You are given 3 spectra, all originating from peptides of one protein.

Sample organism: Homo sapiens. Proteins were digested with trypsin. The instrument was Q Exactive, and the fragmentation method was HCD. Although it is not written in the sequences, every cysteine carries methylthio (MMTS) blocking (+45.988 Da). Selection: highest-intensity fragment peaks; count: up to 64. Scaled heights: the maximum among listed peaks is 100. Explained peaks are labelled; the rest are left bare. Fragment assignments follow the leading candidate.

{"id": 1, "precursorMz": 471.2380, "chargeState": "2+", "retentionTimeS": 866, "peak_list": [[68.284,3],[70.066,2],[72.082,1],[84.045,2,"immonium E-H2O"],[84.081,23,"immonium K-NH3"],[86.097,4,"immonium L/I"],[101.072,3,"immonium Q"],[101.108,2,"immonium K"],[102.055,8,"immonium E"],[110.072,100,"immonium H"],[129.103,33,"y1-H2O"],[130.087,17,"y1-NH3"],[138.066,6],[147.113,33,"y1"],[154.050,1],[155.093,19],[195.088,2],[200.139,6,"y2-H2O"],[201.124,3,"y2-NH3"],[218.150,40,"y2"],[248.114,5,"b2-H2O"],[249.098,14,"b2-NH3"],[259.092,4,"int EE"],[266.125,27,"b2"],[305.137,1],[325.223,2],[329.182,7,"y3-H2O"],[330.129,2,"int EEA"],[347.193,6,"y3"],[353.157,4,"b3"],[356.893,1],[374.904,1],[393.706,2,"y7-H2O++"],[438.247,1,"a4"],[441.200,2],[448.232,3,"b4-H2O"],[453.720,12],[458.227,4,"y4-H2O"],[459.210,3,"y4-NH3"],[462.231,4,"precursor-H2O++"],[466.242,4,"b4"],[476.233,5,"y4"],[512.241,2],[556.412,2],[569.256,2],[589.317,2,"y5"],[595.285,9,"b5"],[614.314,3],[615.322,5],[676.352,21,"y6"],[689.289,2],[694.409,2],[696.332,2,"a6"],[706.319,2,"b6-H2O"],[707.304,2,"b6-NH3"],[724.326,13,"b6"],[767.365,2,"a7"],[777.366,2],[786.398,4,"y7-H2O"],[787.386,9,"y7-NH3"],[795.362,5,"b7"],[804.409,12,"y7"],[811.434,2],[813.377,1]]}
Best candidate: HQSIEEAK
Match probability: 99%

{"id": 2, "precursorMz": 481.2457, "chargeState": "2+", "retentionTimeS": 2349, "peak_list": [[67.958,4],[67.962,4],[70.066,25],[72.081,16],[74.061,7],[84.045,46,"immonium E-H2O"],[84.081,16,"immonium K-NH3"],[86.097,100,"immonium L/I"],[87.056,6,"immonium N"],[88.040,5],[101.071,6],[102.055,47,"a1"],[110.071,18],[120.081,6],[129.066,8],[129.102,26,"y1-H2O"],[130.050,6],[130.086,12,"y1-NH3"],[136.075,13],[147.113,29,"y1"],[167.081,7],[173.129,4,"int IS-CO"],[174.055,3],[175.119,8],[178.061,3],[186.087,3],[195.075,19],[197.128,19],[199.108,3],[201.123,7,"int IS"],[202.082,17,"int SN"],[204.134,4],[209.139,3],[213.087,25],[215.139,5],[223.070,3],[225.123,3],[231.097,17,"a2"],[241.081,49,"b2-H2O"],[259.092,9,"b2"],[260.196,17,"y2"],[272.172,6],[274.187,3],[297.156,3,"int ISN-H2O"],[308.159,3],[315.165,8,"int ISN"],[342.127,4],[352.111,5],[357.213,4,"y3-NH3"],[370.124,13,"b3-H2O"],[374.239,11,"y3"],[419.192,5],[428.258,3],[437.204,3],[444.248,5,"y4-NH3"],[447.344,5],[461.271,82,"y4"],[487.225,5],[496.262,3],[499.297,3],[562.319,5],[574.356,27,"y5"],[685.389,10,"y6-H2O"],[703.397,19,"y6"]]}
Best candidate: EEEISNLK
Match probability: 99%

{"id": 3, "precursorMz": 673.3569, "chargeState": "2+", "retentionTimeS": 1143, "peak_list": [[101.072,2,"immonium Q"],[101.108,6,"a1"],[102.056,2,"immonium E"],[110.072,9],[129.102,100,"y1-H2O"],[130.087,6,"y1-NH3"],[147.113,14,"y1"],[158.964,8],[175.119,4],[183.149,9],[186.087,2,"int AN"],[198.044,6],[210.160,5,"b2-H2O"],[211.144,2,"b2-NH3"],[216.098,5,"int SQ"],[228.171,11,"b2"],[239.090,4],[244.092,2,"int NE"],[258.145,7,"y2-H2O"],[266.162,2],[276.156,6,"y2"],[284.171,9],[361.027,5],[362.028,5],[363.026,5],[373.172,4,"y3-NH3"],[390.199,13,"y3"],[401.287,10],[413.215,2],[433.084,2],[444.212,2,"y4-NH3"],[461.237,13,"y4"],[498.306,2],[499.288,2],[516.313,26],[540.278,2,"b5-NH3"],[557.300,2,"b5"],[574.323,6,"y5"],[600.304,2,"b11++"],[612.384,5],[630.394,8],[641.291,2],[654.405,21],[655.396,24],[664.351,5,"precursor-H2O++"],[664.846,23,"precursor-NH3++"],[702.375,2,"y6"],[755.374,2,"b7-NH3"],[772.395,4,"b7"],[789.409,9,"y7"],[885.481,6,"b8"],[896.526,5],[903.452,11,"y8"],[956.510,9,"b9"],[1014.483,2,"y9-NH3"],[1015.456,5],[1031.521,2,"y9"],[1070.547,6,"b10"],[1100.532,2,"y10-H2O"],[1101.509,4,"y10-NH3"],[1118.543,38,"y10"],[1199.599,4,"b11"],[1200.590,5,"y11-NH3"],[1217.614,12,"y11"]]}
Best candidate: KVSQNSQLANEK
Match probability: 99%

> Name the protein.
Rho-associated protein kinase 1 (ROCK1, Q13464).

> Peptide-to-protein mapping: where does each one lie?
KVSQNSQLANEK (528-539), HQSIEEAK (702-709), EEEISNLK (978-985).

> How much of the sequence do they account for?
That is 28 of 1354 residues, so 2%.